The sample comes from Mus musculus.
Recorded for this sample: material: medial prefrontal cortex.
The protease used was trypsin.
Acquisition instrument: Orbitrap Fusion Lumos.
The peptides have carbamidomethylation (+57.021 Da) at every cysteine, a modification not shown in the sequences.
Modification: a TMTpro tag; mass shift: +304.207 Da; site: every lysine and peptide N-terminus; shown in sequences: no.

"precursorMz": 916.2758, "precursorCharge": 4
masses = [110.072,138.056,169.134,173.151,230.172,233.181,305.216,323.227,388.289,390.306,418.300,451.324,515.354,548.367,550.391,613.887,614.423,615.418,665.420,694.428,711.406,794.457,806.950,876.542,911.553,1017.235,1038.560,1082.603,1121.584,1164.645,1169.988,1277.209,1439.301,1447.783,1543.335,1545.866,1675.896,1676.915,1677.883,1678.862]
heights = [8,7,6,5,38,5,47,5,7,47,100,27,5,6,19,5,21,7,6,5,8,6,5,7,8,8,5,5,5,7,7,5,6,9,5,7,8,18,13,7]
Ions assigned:
tag ion: 305.22
a1: 390.31
b1: 418.30
y1: 451.32
b2: 515.35
y2: 550.39
y5 2+: 613.89
b3: 614.42
y3: 665.42
b7 2+: 694.43
int(DKY): 711.41
y4: 794.46
Top candidate: IPVPEDKYTALVDQEEKEDVK (0.99)
Mods: only the fixed ones; Matched intensity: 56%; Bonds covered: 9 of 20; From protein: ATP synthase peripheral stalk subunit d, mitochondrial (Atp5pd, Q9DCX2); Residues: 79-99; Taxon: Mus musculus; Observed mass: 3661.074 Da; Order not fixed by the main ion series: P4-K7, Y8-E16